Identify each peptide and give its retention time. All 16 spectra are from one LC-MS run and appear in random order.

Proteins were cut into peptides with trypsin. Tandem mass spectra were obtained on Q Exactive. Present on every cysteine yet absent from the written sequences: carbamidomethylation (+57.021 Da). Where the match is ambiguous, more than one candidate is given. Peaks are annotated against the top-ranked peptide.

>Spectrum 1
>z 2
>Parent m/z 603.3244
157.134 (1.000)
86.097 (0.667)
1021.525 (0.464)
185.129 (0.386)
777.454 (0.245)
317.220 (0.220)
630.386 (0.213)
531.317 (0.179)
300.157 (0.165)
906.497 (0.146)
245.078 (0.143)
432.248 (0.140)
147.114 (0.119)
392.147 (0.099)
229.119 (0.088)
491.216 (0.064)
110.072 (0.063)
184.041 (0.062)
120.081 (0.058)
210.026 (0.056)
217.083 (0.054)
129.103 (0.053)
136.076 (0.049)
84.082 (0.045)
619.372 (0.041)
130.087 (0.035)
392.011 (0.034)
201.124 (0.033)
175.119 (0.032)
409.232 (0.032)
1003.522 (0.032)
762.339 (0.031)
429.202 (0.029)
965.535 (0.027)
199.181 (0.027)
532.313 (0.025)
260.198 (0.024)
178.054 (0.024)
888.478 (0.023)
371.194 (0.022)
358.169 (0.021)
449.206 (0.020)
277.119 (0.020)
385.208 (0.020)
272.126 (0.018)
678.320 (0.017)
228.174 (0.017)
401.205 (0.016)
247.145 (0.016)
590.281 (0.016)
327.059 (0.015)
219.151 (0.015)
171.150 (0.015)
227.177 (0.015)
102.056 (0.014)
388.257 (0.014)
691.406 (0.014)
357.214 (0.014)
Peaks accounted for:
147.114 y1
260.198 y2
317.220 y3
432.248 y4
531.317 y5
630.386 y6
777.454 y7
906.497 y8
1021.525 y9
185.129 b2
300.157 b3
429.202 b4
129.103 y1-H2O
130.087 y1-NH3
1003.522 y9-H2O
157.134 a2
401.205 a4
201.124 int LD-CO
217.083 int DE-CO
219.151 int FV-CO
229.119 int LD
245.078 int DE
247.145 int FV
272.126 int VDG
277.119 int EF
371.194 int VVDG
385.208 int VDGI
392.147 int DEF
491.216 int DEFV
84.082 immonium K-NH3
86.097 immonium L/I
102.056 immonium E
120.081 immonium F
ID: ALDEFVVDGIK - 99%
Recorded at 100.0 min

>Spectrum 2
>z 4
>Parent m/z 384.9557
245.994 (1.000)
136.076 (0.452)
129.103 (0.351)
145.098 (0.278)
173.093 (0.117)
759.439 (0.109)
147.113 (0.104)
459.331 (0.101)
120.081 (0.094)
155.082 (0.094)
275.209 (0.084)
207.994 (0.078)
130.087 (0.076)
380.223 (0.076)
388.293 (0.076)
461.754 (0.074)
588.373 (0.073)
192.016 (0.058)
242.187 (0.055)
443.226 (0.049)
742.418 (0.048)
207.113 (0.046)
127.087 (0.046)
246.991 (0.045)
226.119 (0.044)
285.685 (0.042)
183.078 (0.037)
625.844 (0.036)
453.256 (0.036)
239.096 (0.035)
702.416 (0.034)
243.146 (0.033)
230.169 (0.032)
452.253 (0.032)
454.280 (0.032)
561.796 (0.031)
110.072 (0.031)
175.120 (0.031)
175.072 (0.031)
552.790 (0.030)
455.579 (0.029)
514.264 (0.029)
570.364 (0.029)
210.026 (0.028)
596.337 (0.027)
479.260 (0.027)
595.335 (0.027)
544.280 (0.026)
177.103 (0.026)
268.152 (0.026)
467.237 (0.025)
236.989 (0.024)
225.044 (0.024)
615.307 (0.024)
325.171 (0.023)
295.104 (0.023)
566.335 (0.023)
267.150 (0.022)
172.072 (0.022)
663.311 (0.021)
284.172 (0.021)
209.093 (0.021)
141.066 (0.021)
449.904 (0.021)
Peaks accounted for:
147.113 y1
275.209 y2
388.293 y3
459.331 y4
230.169 y4++
588.373 y5
702.416 y6
759.439 y7
380.223 y7++
461.754 y8++
561.796 y10++
625.844 y11++
455.579 y12+++
479.260 y13+++
173.093 b2
544.280 b5
615.307 b6
129.103 y1-H2O
130.087 y1-NH3
570.364 y5-H2O
285.685 y5-H2O++
742.418 y7-NH3
552.790 y10-H2O++
155.082 b2-H2O
145.098 a2
172.072 int GN
242.187 int LK
243.146 int NK
443.226 int ANKE
136.076 immonium Y
ID: TANKEAYGNEALKK - 99%
Recorded at 51.8 min

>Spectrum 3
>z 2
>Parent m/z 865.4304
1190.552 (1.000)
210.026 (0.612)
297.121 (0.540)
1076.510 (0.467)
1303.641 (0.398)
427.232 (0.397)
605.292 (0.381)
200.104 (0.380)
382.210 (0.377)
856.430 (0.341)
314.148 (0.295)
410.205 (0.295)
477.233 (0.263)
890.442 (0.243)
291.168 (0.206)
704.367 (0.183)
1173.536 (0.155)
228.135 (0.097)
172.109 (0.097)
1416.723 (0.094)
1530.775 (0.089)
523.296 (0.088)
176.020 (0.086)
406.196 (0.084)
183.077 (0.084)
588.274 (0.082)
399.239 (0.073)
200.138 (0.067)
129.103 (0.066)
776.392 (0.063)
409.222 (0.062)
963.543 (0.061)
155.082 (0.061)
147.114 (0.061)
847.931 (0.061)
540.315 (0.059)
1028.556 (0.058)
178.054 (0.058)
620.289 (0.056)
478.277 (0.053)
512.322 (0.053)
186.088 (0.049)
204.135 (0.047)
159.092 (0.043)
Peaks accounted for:
147.114 y1
204.135 y2
291.168 y3
406.196 y4
477.233 y5
605.292 y6
704.367 y7
890.442 y8
1076.510 y10
1190.552 y11
1303.641 y12
1416.723 y13
1530.775 y14
200.104 b2
314.148 b3
427.232 b4
540.315 b5
129.103 y1-H2O
183.077 b2-NH3
297.121 b3-NH3
409.222 b4-H2O
410.205 b4-NH3
523.296 b5-NH3
172.109 a2
399.239 a4
512.322 a5
856.430 precursor-H2O++
186.088 int AN
200.138 int NL-CO
228.135 int NL
159.092 immonium W
ID: QANLINGEWVQADSGK - 99%
Recorded at 84.0 min

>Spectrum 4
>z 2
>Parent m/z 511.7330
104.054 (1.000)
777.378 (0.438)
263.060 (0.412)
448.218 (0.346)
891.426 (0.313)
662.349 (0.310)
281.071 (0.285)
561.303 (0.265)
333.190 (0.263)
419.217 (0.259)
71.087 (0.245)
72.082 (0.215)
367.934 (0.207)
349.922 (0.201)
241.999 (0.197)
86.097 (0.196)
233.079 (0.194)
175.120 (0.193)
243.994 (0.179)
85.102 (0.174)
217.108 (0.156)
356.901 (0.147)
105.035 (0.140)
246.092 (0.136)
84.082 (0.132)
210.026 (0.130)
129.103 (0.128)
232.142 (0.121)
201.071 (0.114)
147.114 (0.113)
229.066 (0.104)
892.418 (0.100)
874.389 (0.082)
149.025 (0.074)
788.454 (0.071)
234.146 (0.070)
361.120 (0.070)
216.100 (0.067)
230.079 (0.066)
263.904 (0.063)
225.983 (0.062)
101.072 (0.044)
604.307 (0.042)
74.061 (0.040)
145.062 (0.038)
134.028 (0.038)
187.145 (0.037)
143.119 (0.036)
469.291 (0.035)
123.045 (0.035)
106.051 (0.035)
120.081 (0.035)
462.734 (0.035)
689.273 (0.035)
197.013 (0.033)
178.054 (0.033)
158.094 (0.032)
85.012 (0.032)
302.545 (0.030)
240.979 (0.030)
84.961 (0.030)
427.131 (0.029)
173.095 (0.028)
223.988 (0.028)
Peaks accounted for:
175.120 y1
333.190 y3
448.218 y4
561.303 y5
662.349 y6
777.378 y7
891.426 y8
246.092 b2
361.120 b3
158.094 y1-NH3
216.100 y4-NH3++
874.389 y8-NH3
229.066 b2-NH3
230.079 int ND
74.061 immonium T
86.097 immonium L/I
104.054 immonium M
ID: MNDTIDSAR - 99%
Recorded at 35.7 min

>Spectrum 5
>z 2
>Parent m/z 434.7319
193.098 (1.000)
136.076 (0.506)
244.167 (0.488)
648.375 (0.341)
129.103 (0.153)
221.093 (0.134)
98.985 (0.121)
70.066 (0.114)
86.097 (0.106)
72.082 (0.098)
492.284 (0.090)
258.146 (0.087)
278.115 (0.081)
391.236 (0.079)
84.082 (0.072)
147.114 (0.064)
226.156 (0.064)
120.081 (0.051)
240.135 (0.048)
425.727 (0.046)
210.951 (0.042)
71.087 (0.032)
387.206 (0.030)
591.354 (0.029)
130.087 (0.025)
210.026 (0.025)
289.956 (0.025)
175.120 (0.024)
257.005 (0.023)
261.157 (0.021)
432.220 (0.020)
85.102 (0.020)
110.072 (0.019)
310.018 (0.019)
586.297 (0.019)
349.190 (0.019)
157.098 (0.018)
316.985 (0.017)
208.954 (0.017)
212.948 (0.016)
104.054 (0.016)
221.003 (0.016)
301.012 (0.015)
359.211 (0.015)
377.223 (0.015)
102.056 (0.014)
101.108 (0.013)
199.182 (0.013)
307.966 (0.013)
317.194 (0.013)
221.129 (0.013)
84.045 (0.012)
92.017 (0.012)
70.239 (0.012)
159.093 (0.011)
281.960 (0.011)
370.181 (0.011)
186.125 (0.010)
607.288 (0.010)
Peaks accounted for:
147.114 y1
244.167 y2
391.236 y3
492.284 y4
591.354 y5
648.375 y6
221.093 b2
278.115 b3
129.103 y1-H2O
130.087 y1-NH3
226.156 y2-H2O
607.288 b6-H2O
193.098 a2
425.727 precursor-H2O++
157.098 int GV
240.135 int GVT-H2O
258.146 int GVT
70.066 immonium P
72.082 immonium V
84.082 immonium K-NH3
101.108 immonium K
120.081 immonium F
136.076 immonium Y
ID: GYGVTFPK - 99%
Recorded at 64.6 min

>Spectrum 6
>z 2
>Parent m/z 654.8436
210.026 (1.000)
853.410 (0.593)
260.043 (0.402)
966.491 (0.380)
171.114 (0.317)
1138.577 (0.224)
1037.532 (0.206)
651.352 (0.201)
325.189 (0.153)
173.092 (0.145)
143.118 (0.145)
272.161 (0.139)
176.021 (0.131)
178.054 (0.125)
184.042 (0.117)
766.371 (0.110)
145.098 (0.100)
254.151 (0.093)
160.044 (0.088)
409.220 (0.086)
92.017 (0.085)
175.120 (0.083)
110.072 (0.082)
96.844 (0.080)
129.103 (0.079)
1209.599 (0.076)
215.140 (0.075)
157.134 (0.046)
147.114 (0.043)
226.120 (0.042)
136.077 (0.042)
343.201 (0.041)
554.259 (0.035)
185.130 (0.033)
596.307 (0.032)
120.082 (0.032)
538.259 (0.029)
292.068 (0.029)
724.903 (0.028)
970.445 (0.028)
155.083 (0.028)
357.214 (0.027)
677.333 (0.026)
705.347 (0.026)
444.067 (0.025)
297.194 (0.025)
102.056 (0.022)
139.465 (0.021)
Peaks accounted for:
175.120 y1
409.220 y3
538.259 y4
651.352 y5
766.371 y6
853.410 y7
966.491 y8
1037.532 y9
1138.577 y10
1209.599 y11
171.114 b2
272.161 b3
343.201 b4
596.307 y11-H2O++
254.151 b3-H2O
325.189 b4-H2O
143.118 a2
145.098 int AT-CO
155.083 int AT-H2O
157.134 int AL-CO
173.092 int AT
185.130 int AL
357.214 int ATAL
102.056 immonium E
120.082 immonium F
ID: VATALSDLEFSR - 99%
Recorded at 90.4 min

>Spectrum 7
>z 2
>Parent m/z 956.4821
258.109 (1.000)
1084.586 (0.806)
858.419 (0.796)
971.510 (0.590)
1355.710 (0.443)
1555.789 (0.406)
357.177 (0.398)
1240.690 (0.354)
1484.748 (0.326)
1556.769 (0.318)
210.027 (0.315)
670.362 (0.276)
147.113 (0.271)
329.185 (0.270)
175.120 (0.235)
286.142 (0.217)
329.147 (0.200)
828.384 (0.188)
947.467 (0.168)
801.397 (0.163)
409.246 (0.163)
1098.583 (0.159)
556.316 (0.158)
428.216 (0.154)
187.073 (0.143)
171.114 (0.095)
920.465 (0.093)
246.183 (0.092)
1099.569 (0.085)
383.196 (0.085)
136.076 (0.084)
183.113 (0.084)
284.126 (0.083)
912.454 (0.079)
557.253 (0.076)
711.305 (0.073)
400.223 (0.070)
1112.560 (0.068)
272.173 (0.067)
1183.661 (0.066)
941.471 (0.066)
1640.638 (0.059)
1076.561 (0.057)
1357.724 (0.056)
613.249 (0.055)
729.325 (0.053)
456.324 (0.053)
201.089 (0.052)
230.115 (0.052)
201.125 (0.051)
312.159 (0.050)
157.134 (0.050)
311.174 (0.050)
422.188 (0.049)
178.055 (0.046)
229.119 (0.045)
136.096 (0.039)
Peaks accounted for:
147.113 y1
246.183 y2
409.246 y3
556.316 y4
670.362 y5
801.397 y6
858.419 y7
971.510 y8
1084.586 y9
1183.661 y10
1240.690 y11
1355.710 y12
1484.748 y13
1555.789 y14
258.109 b3
357.177 b4
428.216 b5
557.253 b6
828.384 b9
941.471 b10
912.454 y17-NH3++
711.305 b8-H2O
230.115 a3
329.185 a4
400.223 a5
947.467 precursor-H2O++
171.114 int VA
187.073 int GE
201.089 int AE
201.125 int EV-CO
229.119 int EV
286.142 int GEV
136.076 immonium Y
ID: AGEVAEDGVLLGMNFYVK - 99%
Recorded at 118.6 min

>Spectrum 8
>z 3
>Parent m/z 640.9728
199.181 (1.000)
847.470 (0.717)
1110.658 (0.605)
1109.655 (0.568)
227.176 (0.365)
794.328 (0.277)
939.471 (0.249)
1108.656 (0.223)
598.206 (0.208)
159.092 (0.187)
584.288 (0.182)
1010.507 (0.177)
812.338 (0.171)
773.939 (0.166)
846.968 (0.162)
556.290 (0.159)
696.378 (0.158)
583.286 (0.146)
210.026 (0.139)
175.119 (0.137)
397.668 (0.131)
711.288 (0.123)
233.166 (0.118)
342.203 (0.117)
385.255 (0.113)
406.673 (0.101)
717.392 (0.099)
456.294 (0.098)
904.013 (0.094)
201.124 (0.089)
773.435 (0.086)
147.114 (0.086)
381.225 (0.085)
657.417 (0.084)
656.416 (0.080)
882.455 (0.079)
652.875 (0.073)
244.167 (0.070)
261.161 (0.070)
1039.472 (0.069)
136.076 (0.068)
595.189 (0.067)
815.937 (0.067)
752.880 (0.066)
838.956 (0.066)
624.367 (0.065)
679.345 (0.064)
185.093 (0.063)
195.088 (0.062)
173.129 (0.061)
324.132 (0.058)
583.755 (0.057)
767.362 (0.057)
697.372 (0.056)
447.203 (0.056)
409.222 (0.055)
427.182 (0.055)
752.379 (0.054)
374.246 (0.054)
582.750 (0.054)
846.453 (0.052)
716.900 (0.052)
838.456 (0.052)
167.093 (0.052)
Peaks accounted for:
147.114 y1
244.167 y2
381.225 y3
583.286 y5
882.455 y7
939.471 y8
1010.507 y9
598.206 b5
711.288 b6
812.338 b7
406.673 b7++
1039.472 b10
679.345 y6-NH3
794.328 b7-H2O
397.668 b7-H2O++
447.203 b8-H2O++
159.092 immonium W
ID: HCDNALTVAGWLSDHPK - 99%
Recorded at 118.5 min

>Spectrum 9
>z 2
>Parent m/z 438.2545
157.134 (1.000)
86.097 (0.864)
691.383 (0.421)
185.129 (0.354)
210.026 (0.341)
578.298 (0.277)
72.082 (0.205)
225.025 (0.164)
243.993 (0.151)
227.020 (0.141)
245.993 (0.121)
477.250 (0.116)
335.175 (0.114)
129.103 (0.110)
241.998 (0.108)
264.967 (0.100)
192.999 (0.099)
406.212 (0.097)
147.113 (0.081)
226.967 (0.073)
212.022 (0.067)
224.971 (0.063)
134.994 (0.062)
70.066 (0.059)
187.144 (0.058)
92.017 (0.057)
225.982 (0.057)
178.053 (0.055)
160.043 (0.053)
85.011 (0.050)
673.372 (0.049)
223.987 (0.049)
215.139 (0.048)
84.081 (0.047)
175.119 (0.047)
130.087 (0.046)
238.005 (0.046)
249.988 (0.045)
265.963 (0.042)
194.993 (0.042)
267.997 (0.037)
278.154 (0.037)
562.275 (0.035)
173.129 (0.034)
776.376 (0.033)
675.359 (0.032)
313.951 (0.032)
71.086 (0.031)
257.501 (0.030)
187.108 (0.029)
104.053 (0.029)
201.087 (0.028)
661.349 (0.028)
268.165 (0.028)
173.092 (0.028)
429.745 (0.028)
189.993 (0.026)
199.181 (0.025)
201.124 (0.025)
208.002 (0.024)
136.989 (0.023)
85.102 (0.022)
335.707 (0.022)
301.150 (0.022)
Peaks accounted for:
147.113 y1
278.154 y2
335.175 y3
406.212 y4
477.250 y5
578.298 y6
691.383 y7
185.129 b2
129.103 y1-H2O
130.087 y1-NH3
673.372 y7-H2O
157.134 a2
429.745 precursor-NH3++
173.092 int TA
187.144 int LT-CO
215.139 int LT
301.150 int TAAG
84.081 immonium K-NH3
86.097 immonium L/I
104.053 immonium M
ID: AILTAAGMK - 99%
Recorded at 53.1 min

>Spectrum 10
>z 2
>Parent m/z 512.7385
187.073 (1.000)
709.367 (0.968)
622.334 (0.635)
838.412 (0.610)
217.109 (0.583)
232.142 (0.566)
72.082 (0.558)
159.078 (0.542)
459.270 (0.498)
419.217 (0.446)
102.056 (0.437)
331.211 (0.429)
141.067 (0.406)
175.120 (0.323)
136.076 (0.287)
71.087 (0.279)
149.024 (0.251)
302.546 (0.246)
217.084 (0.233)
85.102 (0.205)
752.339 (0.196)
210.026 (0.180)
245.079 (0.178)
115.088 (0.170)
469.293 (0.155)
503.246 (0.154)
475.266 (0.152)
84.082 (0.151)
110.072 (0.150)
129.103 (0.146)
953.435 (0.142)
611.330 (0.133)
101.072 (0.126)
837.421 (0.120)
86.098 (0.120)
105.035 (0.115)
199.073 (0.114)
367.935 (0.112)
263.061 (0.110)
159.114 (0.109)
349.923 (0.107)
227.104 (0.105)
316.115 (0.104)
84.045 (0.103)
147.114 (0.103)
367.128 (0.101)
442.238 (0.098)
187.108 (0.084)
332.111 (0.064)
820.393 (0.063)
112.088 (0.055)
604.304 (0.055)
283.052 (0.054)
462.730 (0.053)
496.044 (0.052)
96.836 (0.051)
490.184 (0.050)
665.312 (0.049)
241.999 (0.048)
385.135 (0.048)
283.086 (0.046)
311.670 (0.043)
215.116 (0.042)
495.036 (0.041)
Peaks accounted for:
175.120 y1
232.142 y2
331.211 y3
459.270 y4
622.334 y5
311.670 y5++
709.367 y6
838.412 y7
953.435 y8
187.073 b2
316.115 b3
215.116 y2-NH3
820.393 y7-H2O
385.135 b4-H2O
159.078 a2
199.073 int ES-H2O
217.084 int ES
245.079 int DE
332.111 int DES
72.082 immonium V
84.045 immonium E-H2O
101.072 immonium Q
102.056 immonium E
112.088 immonium R-NH3
136.076 immonium Y
ID: ADESYQVGR - 99%
Recorded at 36.4 min

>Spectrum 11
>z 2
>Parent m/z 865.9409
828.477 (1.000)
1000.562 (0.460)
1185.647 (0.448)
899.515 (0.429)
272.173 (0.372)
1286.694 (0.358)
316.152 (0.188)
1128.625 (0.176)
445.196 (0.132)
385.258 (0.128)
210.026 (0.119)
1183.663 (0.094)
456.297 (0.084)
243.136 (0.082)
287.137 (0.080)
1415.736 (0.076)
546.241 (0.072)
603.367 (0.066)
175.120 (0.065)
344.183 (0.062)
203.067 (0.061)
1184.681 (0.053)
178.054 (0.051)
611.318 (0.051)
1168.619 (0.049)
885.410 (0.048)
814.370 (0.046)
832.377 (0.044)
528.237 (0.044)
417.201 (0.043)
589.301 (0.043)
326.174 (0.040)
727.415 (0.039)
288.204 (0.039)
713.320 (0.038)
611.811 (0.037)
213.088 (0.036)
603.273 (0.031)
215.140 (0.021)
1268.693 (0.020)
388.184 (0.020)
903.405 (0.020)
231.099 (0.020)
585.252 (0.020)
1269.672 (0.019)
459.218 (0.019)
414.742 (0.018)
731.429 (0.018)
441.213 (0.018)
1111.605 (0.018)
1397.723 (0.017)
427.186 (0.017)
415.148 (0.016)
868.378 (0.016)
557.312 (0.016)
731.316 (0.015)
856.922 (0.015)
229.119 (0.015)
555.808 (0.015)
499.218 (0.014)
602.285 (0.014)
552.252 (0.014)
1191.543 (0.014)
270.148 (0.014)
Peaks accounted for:
175.120 y1
272.173 y2
385.258 y3
456.297 y4
603.367 y5
731.429 y6
828.477 y7
899.515 y8
1000.562 y9
1128.625 y10
1185.647 y11
1286.694 y12
1415.736 y13
203.067 b2
316.152 b3
445.196 b4
546.241 b5
603.273 b6
731.316 b7
832.377 b8
903.405 b9
1111.605 y10-NH3
555.808 y10-H2O++
1168.619 y11-NH3
1268.693 y12-H2O
1269.672 y12-NH3
1397.723 y13-H2O
427.186 b4-H2O
528.237 b5-H2O
585.252 b6-H2O
713.320 b7-H2O
814.370 b8-H2O
885.410 b9-H2O
417.201 a4
213.088 int ET-H2O
215.140 int LE-CO
229.119 int DL
231.099 int ET
243.136 int LE
270.148 int TAP
287.137 int TGQ
326.174 int LET-H2O
344.183 int LET
388.184 int TGQT
557.312 int PQFAL
ID: SDLETGQTAPQFALPR - 99%
Recorded at 90.9 min

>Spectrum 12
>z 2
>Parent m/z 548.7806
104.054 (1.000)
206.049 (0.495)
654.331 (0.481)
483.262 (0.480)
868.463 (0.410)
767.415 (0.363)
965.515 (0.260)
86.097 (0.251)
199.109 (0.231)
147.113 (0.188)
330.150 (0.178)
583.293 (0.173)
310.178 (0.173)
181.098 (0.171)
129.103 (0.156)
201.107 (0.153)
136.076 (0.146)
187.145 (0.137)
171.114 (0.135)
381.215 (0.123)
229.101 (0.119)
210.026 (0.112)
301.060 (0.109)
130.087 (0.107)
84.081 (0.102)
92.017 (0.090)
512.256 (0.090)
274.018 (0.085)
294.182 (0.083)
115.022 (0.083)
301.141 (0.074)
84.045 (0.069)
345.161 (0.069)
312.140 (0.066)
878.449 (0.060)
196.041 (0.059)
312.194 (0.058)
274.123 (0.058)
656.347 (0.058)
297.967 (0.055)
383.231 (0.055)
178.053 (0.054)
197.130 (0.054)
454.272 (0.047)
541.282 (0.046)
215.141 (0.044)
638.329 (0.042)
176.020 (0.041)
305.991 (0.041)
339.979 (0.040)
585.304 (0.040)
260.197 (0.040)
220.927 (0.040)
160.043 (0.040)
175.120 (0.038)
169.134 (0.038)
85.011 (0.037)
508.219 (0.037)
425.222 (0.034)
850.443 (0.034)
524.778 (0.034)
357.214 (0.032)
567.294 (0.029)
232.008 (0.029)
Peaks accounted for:
147.113 y1
310.178 y2
381.215 y3
512.256 y4
583.293 y5
654.331 y6
767.415 y7
868.463 y8
965.515 y9
483.262 y9++
229.101 b2
330.150 b3
585.304 b6
129.103 y1-H2O
130.087 y1-NH3
312.140 b3-H2O
425.222 b4-H2O
567.294 b6-H2O
201.107 a2
171.114 int PT-CO
181.098 int PT-H2O
187.145 int TI-CO
197.130 int TI-H2O
199.109 int PT
215.141 int TI
274.123 int AAM
294.182 int PTI-H2O
312.194 int PTI
345.161 int AAMA
357.214 int TIAA
383.231 int PTIA
84.081 immonium K-NH3
86.097 immonium L/I
104.054 immonium M
136.076 immonium Y
ID: MPTIAAMAYK - 99%
Recorded at 77.8 min

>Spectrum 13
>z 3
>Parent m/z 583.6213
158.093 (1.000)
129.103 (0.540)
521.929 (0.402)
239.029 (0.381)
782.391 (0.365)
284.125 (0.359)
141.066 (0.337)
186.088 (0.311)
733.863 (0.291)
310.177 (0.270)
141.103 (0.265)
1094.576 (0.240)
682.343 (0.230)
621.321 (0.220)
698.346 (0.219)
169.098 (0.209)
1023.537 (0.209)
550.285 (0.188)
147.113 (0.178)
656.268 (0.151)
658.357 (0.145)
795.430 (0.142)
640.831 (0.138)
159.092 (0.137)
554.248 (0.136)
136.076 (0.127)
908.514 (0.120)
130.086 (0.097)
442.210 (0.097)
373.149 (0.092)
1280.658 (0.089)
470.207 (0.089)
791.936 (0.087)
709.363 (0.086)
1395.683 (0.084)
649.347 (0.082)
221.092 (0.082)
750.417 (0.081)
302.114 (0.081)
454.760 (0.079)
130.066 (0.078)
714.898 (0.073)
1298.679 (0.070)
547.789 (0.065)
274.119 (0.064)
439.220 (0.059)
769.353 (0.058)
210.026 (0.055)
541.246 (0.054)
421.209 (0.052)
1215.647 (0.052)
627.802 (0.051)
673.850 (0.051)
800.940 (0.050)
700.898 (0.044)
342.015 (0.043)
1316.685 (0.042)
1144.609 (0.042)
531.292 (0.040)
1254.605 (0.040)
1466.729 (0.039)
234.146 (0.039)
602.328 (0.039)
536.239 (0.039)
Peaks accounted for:
147.113 y1
310.177 y2
439.220 y3
554.248 y4
682.343 y5
795.430 y6
908.514 y7
454.760 y7++
1023.537 y8
1094.576 y9
547.789 y9++
1280.658 y10
640.831 y10++
1395.683 y11
698.346 y11++
1466.729 y12
733.863 y12++
782.391 y13++
521.929 y13+++
186.088 b2
129.103 y1-H2O
130.086 y1-NH3
421.209 y3-H2O
536.239 y4-H2O
158.093 a2
141.103 int AP-CO
169.098 int AP
274.119 int DW-CO
284.125 int PAD
302.114 int DW
373.149 int ADW
470.207 int PADW
541.246 int PADWA
656.268 int PADWAD
136.076 immonium Y
159.092 immonium W
ID: NAPADWADLLKDEYK - 99%
Recorded at 113.6 min

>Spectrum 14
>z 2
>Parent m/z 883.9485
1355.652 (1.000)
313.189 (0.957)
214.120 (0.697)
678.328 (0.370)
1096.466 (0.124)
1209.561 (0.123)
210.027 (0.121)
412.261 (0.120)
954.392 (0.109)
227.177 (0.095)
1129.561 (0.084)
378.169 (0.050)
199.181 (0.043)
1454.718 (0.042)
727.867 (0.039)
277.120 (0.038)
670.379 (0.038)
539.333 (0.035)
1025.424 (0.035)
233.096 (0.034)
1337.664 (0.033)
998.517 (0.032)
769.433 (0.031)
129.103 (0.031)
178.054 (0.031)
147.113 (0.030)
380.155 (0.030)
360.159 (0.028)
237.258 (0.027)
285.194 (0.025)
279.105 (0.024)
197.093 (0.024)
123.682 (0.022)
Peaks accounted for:
147.113 y1
539.333 y5
670.379 y6
769.433 y7
998.517 y9
1129.561 y10
1355.652 y12
678.328 y12++
1454.718 y13
727.867 y13++
214.120 b2
313.189 b3
412.261 b4
129.103 y1-H2O
1337.664 y12-H2O
197.093 b2-NH3
285.194 a3
ID: VNVVPEMNDVMHAAIK - 99%
Recorded at 108.8 min

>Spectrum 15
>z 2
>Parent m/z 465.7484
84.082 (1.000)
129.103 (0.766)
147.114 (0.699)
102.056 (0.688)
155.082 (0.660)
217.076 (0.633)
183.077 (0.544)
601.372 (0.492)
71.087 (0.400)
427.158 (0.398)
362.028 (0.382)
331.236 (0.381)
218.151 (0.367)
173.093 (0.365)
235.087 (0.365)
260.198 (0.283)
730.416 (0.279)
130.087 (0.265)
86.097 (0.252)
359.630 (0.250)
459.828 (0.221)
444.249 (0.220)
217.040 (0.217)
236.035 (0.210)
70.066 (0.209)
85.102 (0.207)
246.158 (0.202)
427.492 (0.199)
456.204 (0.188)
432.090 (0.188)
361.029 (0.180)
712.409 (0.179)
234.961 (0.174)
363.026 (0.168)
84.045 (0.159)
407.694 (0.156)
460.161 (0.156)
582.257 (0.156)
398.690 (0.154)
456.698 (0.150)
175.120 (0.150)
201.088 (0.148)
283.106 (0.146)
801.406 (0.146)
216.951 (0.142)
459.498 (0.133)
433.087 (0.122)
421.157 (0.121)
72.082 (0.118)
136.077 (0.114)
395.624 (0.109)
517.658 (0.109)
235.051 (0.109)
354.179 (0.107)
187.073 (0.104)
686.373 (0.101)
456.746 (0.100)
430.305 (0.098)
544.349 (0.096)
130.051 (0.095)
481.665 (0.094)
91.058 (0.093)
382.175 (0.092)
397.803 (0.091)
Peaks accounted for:
147.114 y1
260.198 y2
331.236 y3
430.305 y4
544.349 y5
601.372 y6
730.416 y7
201.088 b2
129.103 y1-H2O
130.087 y1-NH3
712.409 y7-H2O
183.077 b2-H2O
582.257 b6-H2O
102.056 a1
173.093 a2
456.746 precursor-H2O++
72.082 immonium V
84.045 immonium E-H2O
84.082 immonium K-NH3
86.097 immonium L/I
ID: EAEGNVALK - 99%
Recorded at 30.3 min

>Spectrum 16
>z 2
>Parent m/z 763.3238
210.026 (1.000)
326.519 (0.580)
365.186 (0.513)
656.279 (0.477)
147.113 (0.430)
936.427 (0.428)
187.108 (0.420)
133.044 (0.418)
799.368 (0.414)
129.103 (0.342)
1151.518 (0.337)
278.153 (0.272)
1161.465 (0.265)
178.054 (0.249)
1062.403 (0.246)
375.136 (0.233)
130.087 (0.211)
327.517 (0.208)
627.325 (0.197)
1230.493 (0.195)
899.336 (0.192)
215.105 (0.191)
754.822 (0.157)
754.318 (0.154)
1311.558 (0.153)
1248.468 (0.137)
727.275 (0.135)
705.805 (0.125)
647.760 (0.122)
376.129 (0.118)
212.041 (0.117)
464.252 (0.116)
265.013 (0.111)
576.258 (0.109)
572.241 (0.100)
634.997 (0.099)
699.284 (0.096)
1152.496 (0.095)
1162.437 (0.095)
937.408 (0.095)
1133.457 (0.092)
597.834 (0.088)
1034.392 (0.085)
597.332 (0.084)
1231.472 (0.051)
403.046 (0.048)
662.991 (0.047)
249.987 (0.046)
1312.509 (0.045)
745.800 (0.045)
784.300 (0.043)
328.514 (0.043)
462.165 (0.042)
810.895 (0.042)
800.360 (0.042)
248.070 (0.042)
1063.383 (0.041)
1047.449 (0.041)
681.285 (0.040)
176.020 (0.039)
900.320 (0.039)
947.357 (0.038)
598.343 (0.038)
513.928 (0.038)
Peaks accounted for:
147.113 y1
278.153 y2
365.186 y3
464.252 y4
627.325 y5
799.368 y7
936.427 y8
1151.518 y10
576.258 y10++
1311.558 y11
656.279 y11++
705.805 y12++
215.105 b2
375.136 b3
462.165 b4
727.275 b6
784.300 b7
899.336 b8
1062.403 b9
1161.465 b10
129.103 y1-H2O
130.087 y1-NH3
1047.449 y9-NH3
647.760 y11-NH3++
572.241 b10-H2O++
1230.493 b11-H2O
1231.472 b11-NH3
187.108 a2
754.318 precursor-H2O++
754.822 precursor-NH3++
248.070 int CS
376.129 int CSQ
133.044 immonium C(cam)
ID: DVCSQHGDYVSMK - 99%
Recorded at 53.6 min